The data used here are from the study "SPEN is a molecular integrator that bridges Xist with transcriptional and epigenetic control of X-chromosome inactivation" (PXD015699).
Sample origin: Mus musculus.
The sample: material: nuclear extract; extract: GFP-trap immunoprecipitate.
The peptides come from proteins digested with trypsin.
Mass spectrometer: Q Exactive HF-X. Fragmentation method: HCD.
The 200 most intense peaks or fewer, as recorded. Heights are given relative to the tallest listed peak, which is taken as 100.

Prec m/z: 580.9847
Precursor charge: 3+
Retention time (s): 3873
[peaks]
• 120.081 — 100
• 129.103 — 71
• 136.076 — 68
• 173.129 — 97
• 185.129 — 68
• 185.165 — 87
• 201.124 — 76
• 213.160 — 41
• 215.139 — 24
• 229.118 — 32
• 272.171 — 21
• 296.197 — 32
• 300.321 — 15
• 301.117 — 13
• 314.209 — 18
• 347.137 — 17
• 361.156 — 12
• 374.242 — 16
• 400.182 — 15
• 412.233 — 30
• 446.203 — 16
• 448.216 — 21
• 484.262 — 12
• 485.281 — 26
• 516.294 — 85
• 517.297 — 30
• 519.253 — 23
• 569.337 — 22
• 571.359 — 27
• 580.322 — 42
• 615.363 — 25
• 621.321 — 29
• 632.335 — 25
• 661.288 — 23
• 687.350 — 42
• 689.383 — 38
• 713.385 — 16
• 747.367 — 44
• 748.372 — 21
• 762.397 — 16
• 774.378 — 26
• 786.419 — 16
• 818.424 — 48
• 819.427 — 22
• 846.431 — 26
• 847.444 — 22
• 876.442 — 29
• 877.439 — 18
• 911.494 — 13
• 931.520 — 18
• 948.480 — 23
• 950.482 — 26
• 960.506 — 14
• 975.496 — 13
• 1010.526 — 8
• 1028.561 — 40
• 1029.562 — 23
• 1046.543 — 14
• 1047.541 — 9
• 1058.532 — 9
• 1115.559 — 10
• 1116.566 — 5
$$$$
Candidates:
  TVVEGNIPIESEVNLK | 90%
Modifications: none; Chemical formula: C76H129N19O27; Calculated mass: 1739.9305 Da; Matched intensity: 27%; Bond coverage: 6 of 15; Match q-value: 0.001; Protein: Lymphocyte-specific helicase (Hells, Q60848); Protein positions: 527-542; Species: Mus musculus; Order not fixed by the main ion series: T1-V2, V3-I7, S11-V13, N14-K16
Ion assignments: y1-H2O (129.103); a2 (173.129); b2 (201.124); internal EGN (301.117); y3 (374.242); internal VEGN (400.182); y6 (689.383); b7 (713.385); y14-NH3^2+ (762.397); y7 (818.424); y7 iso1 (819.427); y8 (931.520); y9 (1028.561); y9 iso1 (1029.562)